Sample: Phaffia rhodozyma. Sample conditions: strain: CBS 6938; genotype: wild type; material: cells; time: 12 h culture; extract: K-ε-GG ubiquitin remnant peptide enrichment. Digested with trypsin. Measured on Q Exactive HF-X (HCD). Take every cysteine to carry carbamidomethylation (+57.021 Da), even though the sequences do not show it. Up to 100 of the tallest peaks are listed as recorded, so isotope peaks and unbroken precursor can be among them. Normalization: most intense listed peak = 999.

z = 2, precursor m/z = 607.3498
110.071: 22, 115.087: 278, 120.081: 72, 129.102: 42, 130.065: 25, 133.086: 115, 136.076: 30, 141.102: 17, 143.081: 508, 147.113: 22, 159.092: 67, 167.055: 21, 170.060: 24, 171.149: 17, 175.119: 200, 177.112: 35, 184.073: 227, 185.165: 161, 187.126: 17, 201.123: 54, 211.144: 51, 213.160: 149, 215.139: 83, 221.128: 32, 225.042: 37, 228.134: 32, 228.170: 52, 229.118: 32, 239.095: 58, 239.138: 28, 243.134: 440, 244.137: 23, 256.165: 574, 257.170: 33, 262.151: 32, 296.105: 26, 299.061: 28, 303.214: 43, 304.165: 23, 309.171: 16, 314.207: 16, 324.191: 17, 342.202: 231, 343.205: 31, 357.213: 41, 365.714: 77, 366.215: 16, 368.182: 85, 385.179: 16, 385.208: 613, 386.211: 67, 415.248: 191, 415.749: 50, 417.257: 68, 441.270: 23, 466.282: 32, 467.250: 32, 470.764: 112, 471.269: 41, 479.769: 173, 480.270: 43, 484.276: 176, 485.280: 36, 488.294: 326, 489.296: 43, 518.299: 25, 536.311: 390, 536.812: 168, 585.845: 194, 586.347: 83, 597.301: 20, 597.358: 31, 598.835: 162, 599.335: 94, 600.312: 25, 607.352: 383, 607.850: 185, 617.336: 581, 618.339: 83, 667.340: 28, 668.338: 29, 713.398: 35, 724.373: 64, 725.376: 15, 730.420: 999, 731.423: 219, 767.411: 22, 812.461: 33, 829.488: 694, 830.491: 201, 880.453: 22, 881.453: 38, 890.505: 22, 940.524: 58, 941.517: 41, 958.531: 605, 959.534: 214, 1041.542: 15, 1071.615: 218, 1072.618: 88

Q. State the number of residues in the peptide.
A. A total of 10 residues.

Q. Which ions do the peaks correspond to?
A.
| m/z | ion |
|---|---|
| 175.119 | y1 +R |
| 303.214 | y2 +K |
| 417.257 | y3 +N |
| 488.294 | y4 +A |
| 617.336 | y5 +E |
| 309.171 | y5^2+ |
| 730.420 | y6 +L |
| 365.714 | y6^2+ |
| 829.488 | y7 +V |
| 415.248 | y7^2+ |
| 958.531 | y8 +E |
| 479.769 | y8^2+ |
| 1071.615 | y9 +L |
| 536.311 | y9^2+ |
| 143.081 | b1 +(+43.01)-V |
| 256.165 | b2 +L |
| 385.208 | b3 +E |
| 484.276 | b4 +V |
| 597.358 | b5 +L |
| 600.312 | y5-NH3 |
| 713.398 | y6-NH3 |
| 812.461 | y7-NH3 |
| 940.524 | y8-H2O |
| 470.764 | y8-H2O^2+ |
| 115.087 | a1 |
| 228.170 | a2 |
| 357.213 | a3 |
| 598.835 | precursor-NH3^2+ |
| 607.352 | precursor^2+ |
| 185.165 | internal VL-CO |
| 201.123 | internal EV-CO |
| 213.160 | internal VL |
| 215.139 | internal LE-CO |
| 229.118 | internal EV |
| 243.134 | internal LE |
| 324.191 | internal LEV-H2O |
| 342.202 | internal LEV |
| 244.137 | internal LE isotope |
| 257.170 | b2 isotope |
| 343.205 | internal LEV isotope |
| 366.215 | y6^2+ isotope |
| 386.211 | b3 isotope |
| 415.749 | y7^2+ isotope |
| 471.269 | y8-H2O^2+ isotope |
| 480.270 | y8^2+ isotope |
| 485.280 | b4 isotope |
| 489.296 | y4 isotope |
| 536.812 | y9^2+ isotope |
| 599.335 | precursor-NH3^2+ isotope |
| 607.850 | precursor^2+ isotope |
| 618.339 | y5 isotope |
| 731.423 | y6 isotope |
| 830.491 | y7 isotope |
| 959.534 | y8 isotope |
| 1072.618 | y9 isotope |

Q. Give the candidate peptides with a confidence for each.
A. (+43.01)-VLEVLEANKR (very likely)